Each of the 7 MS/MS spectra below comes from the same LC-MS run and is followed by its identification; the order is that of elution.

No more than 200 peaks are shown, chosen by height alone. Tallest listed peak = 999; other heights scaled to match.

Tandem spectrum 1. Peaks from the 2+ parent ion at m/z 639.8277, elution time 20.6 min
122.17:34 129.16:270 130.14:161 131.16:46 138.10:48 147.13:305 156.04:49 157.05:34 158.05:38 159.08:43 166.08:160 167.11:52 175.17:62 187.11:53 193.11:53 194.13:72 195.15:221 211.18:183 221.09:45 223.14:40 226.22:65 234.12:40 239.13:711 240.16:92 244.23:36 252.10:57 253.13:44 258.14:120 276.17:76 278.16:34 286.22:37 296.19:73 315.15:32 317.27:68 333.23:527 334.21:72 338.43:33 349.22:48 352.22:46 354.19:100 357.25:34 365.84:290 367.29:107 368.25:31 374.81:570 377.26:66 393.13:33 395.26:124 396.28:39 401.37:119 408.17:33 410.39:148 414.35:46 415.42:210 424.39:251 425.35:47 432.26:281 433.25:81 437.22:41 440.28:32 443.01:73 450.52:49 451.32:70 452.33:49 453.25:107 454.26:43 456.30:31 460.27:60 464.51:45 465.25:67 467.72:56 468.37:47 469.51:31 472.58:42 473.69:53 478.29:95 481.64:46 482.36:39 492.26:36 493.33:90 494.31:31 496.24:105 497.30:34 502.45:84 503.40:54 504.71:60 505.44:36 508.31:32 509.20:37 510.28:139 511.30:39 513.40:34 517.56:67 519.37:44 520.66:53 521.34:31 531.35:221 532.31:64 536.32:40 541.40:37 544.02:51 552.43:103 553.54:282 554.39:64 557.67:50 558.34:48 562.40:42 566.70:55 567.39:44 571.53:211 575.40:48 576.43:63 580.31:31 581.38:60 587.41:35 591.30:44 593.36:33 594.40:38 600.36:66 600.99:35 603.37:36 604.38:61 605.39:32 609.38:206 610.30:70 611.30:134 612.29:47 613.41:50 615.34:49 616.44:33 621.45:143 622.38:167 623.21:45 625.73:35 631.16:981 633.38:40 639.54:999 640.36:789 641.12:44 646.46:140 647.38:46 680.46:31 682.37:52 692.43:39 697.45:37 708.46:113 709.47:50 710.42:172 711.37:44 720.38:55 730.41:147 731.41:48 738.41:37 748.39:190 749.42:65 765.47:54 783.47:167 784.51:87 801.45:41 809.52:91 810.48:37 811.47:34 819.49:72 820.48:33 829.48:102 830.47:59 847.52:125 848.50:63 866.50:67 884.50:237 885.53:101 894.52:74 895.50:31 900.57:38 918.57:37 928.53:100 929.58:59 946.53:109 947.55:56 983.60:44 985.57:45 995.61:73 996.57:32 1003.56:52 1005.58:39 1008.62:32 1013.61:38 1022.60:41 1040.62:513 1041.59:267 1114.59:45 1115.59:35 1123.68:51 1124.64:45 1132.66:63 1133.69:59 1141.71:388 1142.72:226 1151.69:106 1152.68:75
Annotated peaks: 129.16 y1-H2O, 147.13 y1, 211.18 a2, 239.13 b2, 258.14 y2-H2O, 276.17 y2, 278.16 b3-H2O, 296.19 b3, 333.23 y3, 367.29 a4, 374.81 b7++, 377.26 b4-H2O, 395.26 b4, 396.28 b4 isotope, 424.39 b8++, 432.26 y4, 433.25 y4 isotope, 478.29 b5-H2O, 496.24 b5, 497.30 b5 isotope, 502.45 b10++, 513.40 y5-H2O, 531.35 y5, 532.31 y5 isotope, 571.53 y11++, 615.34 b6-H2O, 631.16 precursor-H2O++, 633.38 b6, 646.46 y6, 647.38 y6 isotope, 730.41 b7-H2O, 731.41 b7-H2O isotope, 748.39 b7, 749.42 b7 isotope, 765.47 y7-H2O, 783.47 y7, 784.51 y7 isotope, 829.48 b8-H2O, 830.47 b8-H2O isotope, 847.52 b8, 848.50 b8 isotope, 866.50 y8-H2O, 884.50 y8, 885.53 y8 isotope, 928.53 b9-H2O, 929.58 b9-H2O isotope, 946.53 b9, 947.55 b9 isotope, 983.60 y9, 985.57 b10-H2O, 1003.56 b10, 1022.60 y10-H2O, 1040.62 y10, 1041.59 y10 isotope, 1114.59 b11-H2O, 1115.59 b11-H2O isotope, 1132.66 b11, 1141.71 y11, 1142.72 y11 isotope
Best match: HTGVTHDVVGEK
P(correct): 0.99
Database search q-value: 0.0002
Neutral mass: 1277.641 Da

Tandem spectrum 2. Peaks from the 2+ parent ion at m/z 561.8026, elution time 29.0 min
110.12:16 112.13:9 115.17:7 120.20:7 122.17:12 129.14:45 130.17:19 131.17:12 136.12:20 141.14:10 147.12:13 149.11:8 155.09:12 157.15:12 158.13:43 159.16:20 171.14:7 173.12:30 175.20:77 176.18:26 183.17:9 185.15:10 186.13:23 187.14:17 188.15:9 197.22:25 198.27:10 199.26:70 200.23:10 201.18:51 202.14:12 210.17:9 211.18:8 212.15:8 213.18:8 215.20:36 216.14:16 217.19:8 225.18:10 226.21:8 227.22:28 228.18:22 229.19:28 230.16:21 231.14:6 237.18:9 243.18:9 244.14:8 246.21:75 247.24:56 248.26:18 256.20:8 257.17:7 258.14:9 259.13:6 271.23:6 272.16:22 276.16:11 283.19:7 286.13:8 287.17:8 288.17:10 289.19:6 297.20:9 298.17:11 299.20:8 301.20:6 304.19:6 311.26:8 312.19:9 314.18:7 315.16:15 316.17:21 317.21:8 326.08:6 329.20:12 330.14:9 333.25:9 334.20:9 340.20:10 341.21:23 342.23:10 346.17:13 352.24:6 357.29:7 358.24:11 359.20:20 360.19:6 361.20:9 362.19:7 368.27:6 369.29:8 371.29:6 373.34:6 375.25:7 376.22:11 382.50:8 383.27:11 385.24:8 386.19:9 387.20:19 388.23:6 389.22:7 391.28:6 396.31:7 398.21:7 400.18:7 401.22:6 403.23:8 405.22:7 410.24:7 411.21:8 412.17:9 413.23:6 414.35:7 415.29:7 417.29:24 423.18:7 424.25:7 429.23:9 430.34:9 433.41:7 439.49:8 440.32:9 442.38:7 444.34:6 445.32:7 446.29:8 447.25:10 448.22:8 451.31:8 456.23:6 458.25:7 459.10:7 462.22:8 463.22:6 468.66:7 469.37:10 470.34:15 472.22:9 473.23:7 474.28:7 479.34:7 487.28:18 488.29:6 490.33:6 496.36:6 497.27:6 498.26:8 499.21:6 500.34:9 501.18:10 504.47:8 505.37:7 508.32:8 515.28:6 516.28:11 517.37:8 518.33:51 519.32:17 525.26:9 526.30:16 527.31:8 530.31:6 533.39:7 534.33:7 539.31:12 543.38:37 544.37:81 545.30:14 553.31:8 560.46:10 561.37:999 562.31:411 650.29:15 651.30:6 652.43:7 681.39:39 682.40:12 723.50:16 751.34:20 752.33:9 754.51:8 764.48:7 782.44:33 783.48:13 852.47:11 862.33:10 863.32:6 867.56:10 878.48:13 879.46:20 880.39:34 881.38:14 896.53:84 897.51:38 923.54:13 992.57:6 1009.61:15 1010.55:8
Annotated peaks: 136.12 imm. Y, 157.15 y1-H2O, 175.20 y1, 199.26 a2, 227.22 b2, 271.23 y2-H2O, 289.19 y2, 346.17 y3, 414.35 a4, 417.29 y4, 442.38 b4, 518.33 y5, 519.32 y5 isotope, 681.39 y6, 682.40 y6 isotope, 782.44 y7, 783.48 y7 isotope, 896.53 y8, 897.51 y8 isotope, 992.57 y9-NH3, 1009.61 y9, 1010.55 y9 isotope
Best match: ILNTYTAGNR
P(correct): 0.99
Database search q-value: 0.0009
Neutral mass: 1121.591 Da

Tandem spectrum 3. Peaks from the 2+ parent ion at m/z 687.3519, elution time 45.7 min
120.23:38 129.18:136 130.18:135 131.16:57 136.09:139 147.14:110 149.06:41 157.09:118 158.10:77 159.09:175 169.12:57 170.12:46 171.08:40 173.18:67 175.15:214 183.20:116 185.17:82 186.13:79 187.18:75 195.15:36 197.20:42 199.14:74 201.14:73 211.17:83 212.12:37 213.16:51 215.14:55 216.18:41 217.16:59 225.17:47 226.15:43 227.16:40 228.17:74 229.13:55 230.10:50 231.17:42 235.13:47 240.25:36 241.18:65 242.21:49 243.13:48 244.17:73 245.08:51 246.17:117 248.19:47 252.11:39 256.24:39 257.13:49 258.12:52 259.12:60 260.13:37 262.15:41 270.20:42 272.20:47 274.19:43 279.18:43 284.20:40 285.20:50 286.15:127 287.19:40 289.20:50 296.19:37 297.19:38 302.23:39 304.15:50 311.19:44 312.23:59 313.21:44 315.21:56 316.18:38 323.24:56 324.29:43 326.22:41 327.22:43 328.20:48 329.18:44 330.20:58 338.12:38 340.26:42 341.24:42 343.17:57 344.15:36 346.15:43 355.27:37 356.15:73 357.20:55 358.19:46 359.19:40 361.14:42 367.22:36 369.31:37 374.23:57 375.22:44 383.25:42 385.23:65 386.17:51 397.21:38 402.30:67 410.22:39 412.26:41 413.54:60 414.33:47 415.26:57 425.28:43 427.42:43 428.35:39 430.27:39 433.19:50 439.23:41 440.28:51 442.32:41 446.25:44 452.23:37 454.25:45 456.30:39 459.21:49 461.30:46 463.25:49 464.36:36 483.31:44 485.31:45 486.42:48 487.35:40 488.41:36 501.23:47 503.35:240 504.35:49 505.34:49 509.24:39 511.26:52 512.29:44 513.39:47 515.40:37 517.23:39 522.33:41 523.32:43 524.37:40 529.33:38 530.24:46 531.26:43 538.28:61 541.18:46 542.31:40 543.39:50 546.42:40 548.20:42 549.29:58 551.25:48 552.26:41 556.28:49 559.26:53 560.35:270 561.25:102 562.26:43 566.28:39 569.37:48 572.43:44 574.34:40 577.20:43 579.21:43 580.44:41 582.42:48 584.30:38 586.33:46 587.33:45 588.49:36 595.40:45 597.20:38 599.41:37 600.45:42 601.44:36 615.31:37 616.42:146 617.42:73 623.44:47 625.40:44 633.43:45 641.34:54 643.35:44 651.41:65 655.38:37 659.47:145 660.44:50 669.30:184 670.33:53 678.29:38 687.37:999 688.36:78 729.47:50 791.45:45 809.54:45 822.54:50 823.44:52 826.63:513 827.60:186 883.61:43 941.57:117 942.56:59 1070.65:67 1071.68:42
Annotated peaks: 147.14 a2, 157.09 b2-H2O, 175.15 b2 or y1, 272.20 y2-NH3, 286.15 b3-H2O, 289.20 y2, 304.15 b3, 402.30 y3, 433.19 b4, 503.35 y4, 504.35 y4 isotope, 530.24 b5-H2O, 548.20 b5, 599.41 y5-NH3, 616.42 y5, 617.42 y5 isotope, 729.47 y6, 826.63 y7, 827.60 y7 isotope, 941.57 y8, 942.56 y8 isotope, 1070.65 y9, 1071.68 y9 isotope
Best match: SSEEDPIITLNR
P(correct): 0.99
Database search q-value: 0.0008
Neutral mass: 1372.689 Da

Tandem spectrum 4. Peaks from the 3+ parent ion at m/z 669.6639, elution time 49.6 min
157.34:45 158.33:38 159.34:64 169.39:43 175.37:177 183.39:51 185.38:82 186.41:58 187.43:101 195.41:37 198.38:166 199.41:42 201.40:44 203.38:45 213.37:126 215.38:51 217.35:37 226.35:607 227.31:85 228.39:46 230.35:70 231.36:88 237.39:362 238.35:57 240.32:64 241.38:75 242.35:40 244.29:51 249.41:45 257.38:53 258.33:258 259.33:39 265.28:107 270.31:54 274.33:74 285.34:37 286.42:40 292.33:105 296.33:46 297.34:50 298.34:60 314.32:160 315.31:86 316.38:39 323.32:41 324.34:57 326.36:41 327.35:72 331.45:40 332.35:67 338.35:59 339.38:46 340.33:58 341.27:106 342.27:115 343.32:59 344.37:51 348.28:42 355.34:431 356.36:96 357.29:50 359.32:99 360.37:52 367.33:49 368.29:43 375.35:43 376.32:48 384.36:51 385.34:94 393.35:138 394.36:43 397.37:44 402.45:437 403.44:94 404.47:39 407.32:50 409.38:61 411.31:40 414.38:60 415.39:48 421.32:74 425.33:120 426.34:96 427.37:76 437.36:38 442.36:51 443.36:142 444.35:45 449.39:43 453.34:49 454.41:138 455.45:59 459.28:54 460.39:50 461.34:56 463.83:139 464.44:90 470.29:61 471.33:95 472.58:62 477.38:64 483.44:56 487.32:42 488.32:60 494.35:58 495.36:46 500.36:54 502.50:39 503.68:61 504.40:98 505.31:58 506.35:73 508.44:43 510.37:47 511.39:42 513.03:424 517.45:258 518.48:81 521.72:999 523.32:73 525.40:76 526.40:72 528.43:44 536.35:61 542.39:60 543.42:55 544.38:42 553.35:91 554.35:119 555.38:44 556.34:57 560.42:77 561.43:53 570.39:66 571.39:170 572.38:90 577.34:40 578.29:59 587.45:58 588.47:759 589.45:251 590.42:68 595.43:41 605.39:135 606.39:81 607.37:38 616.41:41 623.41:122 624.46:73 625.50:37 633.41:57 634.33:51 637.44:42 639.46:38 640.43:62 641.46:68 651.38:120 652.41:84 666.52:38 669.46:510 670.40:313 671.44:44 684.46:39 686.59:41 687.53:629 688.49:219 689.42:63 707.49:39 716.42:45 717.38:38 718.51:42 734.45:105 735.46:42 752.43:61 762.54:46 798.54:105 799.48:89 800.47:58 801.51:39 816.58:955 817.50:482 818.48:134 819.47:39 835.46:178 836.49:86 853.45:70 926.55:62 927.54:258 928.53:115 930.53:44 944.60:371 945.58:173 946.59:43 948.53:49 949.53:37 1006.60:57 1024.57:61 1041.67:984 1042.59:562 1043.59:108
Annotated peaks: 175.37 y1, 237.39 a2, 265.28 b2, 274.33 y2, 385.34 y3-NH3, 393.35 b3, 394.36 b3 isotope, 402.45 y3, 403.44 y3 isotope, 517.45 y4, 518.48 y4 isotope, 521.72 y9++, 571.39 y5-NH3, 588.47 y5, 589.45 y5 isotope, 605.39 b5-H2O, 623.41 b5, 687.53 y6, 688.49 y6 isotope, 734.45 b6-H2O, 752.43 b6, 798.54 y7-H2O, 816.58 y7, 817.50 y7 isotope, 835.46 b7-H2O, 944.60 y8, 945.58 y8 isotope, 1041.67 y9, 1042.59 y9 isotope
Best match: TYQETETIPQEVADQVR
P(correct): 0.99
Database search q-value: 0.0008
Neutral mass: 2005.970 Da

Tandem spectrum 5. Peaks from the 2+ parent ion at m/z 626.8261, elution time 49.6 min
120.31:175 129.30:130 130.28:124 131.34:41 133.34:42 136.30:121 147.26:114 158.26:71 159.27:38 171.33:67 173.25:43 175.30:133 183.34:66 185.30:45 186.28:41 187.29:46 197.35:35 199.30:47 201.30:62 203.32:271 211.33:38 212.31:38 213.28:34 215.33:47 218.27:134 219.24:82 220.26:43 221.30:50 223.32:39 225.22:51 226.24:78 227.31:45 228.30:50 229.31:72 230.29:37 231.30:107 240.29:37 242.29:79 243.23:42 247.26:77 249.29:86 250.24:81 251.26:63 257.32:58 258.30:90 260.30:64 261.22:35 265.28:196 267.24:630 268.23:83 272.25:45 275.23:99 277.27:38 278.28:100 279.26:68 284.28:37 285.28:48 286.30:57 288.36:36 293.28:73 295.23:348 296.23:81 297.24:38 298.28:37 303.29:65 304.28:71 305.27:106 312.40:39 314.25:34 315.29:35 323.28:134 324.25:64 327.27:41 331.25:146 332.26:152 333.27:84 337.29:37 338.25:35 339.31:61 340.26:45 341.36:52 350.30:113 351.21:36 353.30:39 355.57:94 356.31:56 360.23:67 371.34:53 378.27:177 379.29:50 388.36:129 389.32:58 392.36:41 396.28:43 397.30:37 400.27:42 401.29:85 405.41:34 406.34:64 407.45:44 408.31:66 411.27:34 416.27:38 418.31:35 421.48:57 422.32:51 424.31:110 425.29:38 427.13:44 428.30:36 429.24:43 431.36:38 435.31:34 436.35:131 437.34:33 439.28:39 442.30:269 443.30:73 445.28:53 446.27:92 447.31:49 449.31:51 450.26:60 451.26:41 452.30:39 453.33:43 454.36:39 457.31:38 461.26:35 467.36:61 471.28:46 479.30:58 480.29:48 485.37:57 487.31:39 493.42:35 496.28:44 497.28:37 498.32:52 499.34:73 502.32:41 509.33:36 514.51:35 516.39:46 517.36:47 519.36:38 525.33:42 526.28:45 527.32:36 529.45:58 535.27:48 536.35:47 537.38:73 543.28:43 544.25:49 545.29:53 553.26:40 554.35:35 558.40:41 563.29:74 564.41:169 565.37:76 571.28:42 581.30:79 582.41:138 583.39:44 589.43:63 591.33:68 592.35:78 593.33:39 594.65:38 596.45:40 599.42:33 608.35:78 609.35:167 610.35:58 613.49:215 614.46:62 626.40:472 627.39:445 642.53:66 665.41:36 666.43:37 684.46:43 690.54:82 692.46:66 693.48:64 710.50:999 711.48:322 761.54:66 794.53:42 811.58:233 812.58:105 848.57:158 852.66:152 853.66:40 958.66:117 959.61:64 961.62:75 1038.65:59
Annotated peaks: 120.31 imm. F, 147.26 y1, 267.24 a2, 275.23 y2, 295.23 b2, 388.36 y3, 424.31 b3-H2O, 425.29 b3-H2O isotope, 442.30 b3, 443.30 b3 isotope, 516.39 y4, 525.33 b4-H2O, 543.28 b4, 613.49 y5, 614.46 y5 isotope, 710.50 y6, 711.48 y6 isotope, 811.58 y7, 812.58 y7 isotope, 958.66 y8, 959.61 y8 isotope
Best match: M(+15.99)FFTPPQLQK
P(correct): 0.99
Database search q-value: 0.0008
Neutral mass: 1251.638 Da

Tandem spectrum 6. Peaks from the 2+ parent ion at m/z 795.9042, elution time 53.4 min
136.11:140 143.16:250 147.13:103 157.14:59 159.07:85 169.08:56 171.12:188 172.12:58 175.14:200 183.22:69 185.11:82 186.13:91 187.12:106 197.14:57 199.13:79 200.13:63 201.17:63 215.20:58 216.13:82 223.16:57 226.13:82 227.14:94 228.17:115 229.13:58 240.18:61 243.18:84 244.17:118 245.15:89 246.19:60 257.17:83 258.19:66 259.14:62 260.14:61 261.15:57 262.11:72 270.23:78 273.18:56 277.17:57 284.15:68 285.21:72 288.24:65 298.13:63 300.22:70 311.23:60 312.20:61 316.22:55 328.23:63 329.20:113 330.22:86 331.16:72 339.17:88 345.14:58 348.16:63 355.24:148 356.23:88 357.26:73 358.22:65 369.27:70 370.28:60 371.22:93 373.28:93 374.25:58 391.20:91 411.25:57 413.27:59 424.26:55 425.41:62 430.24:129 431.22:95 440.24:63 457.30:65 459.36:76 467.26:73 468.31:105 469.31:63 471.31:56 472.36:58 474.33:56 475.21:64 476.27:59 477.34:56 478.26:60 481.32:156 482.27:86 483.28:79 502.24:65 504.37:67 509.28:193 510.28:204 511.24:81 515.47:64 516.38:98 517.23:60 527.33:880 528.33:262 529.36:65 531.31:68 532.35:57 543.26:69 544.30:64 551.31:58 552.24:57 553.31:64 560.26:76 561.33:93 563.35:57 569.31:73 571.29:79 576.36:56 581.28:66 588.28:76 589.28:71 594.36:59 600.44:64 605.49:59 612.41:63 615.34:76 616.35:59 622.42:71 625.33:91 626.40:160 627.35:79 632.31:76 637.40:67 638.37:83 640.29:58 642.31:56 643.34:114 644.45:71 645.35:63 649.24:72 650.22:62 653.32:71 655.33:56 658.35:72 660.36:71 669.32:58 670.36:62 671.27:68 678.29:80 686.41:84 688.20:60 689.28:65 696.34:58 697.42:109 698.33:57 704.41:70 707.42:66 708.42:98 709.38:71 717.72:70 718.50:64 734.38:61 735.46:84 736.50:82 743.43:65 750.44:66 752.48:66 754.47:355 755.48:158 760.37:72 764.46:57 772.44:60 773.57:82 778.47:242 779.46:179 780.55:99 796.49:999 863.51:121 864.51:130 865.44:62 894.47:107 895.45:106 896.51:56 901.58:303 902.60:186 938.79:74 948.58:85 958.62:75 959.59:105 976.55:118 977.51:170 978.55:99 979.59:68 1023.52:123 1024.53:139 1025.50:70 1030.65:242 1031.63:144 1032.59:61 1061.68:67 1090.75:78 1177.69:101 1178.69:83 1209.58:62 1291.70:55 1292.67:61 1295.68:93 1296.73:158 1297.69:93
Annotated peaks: 143.16 a2, 157.14 y1-H2O, 171.12 b2, 175.14 y1, 300.22 b3, 316.22 y3-NH3, 413.27 y4-NH3, 430.24 y4, 509.28 y5-H2O, 510.28 y5-NH3, 511.24 y5-NH3 isotope, 527.33 y5, 528.33 y5 isotope, 543.26 b5-H2O, 561.33 b5, 626.40 y6, 627.35 y6 isotope, 697.42 y7, 698.33 y7 isotope, 754.47 y8, 755.48 y8 isotope, 894.47 b8, 901.58 y9, 902.60 y9 isotope, 1030.65 y10, 1031.63 y10 isotope, 1177.69 y11, 1178.69 y11 isotope, 1291.70 y12
Best match: GIENFEFGAVPPGTR
P(correct): 0.98
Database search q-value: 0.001
Neutral mass: 1589.794 Da

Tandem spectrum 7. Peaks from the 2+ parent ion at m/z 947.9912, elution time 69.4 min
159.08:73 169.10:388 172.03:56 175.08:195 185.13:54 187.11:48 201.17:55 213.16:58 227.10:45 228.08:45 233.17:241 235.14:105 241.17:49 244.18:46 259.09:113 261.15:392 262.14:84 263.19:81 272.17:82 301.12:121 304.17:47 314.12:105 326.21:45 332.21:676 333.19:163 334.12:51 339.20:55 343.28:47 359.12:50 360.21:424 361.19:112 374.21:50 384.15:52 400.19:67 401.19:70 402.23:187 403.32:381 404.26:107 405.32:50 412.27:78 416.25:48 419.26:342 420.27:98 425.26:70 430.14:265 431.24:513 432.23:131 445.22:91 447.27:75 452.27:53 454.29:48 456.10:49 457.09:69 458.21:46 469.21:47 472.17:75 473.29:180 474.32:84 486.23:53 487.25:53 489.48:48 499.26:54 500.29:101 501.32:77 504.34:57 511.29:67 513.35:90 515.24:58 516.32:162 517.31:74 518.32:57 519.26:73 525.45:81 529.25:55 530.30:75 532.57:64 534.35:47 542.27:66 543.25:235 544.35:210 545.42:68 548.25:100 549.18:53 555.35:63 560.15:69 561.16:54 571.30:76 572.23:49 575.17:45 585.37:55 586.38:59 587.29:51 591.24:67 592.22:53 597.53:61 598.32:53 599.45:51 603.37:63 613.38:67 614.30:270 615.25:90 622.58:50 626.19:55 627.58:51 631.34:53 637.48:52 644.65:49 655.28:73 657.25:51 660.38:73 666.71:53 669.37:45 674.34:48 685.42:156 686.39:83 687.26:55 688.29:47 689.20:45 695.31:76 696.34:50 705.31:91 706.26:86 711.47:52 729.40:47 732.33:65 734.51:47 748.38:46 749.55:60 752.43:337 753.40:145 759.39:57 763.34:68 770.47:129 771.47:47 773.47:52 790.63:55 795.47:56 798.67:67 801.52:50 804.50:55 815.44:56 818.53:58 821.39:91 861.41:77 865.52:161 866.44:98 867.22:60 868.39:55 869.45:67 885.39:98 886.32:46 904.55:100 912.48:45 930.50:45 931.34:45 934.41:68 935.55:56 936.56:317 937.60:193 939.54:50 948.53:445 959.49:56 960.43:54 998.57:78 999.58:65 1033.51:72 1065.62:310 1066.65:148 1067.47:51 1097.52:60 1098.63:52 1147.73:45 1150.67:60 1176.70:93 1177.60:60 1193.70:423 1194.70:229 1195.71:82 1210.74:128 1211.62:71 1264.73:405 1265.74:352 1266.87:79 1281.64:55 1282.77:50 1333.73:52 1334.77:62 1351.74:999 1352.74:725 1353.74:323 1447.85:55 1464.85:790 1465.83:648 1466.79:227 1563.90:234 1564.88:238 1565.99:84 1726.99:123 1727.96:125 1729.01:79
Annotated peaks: 169.10 b2, 175.08 y1, 314.12 b3-H2O, 332.21 b3, 402.23 y3-NH3, 403.32 a4, 419.26 y3, 420.27 y3 isotope, 431.24 b4, 432.23 b4 isotope, 516.32 a5, 530.30 y4-H2O, 544.35 b5, 545.42 b5 isotope, 548.25 y4, 603.37 a6, 613.38 b6-H2O, 631.34 b6, 685.42 b7-NH3, 686.39 b7-NH3 isotope, 752.43 y6, 753.40 y6 isotope, 865.52 y7, 866.44 y7 isotope, 936.56 y8, 937.60 y8 isotope, 959.49 b9, 1065.62 y9, 1066.65 y9 isotope, 1176.70 y10-NH3, 1177.60 y10-NH3 isotope, 1193.70 y10, 1194.70 y10 isotope, 1264.73 y11, 1265.74 y11 isotope, 1333.73 y12-H2O, 1351.74 y12, 1352.74 y12 isotope, 1464.85 y13, 1465.83 y13 isotope, 1563.90 y14, 1564.88 y14 isotope, 1726.99 y15, 1727.96 y15 isotope
Best match: APYVLSAQEALGFEPFR
P(correct): 0.99
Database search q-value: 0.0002
Neutral mass: 1893.968 Da

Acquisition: Sample origin: Trypanosoma brucei. Biotin labelling (100 µM, 20 min), mitochondrial isolation, streptavidin bead pulldown, SDS-aided on-bead precipitation and trypsin digestion; nano-LC on a 65 cm CSH C18 column, Orbitrap Fusion Lumos, DDA with HCD and ion trap MS2. Conditions of this sample: strain: procyclic form 29-13; material: mitochondrial extract; extract: streptavidin pulldown of biotinylated proteins; genotype: RESC8-TurboID, RESC14 RNAi. Protease for the digest: trypsin. Which instrument and fragmentation? Orbitrap Fusion Lumos and HCD. Expect fragment mass errors of up to 0.5 m/z.